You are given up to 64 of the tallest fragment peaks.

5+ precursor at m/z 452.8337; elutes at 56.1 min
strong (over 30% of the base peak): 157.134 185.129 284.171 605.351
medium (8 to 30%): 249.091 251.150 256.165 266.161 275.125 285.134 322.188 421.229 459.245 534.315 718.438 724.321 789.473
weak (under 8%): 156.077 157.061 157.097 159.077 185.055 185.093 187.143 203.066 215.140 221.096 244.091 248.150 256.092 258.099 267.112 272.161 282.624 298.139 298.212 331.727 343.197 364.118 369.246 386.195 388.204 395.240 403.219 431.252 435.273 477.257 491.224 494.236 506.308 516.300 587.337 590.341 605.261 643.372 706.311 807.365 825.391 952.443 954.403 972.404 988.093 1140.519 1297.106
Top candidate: M(ox)TDQLHETLDSALALALHHK (50%); alternatively M(ox)TDQLHETLDSAIALALHHK (50%)
Leucine and isoleucine cannot be told apart here.
Precursor neutral mass: 2259.132 Da
Explained peaks under the best match: 185.093 b2-CH4SO+, 221.096 a2+, 249.091 b2+, 256.165 internal ALA, 266.161 y2-H2O+, 272.161 internal SAL, 284.171 y2+, 298.212 internal LAL, 322.188 internal ALH, 343.197 internal SALA, 364.118 b3+, 395.240 y7++, 403.219 y3-H2O+, 421.229 y3+, 435.273 internal LALH, 459.245 internal ALHH, 494.236 internal DQLH, 534.315 y4+, 605.261 b5+, 605.351 y5+, 718.438 y6+, 789.473 y7+, 807.365 b7-CH4SO+, 954.403 b8-H2O+, 972.404 b8+

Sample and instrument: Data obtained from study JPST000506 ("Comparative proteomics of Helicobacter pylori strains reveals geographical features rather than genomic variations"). Recorded for this sample: organism: Helicobacter pylori. Protein cleavage by trypsin.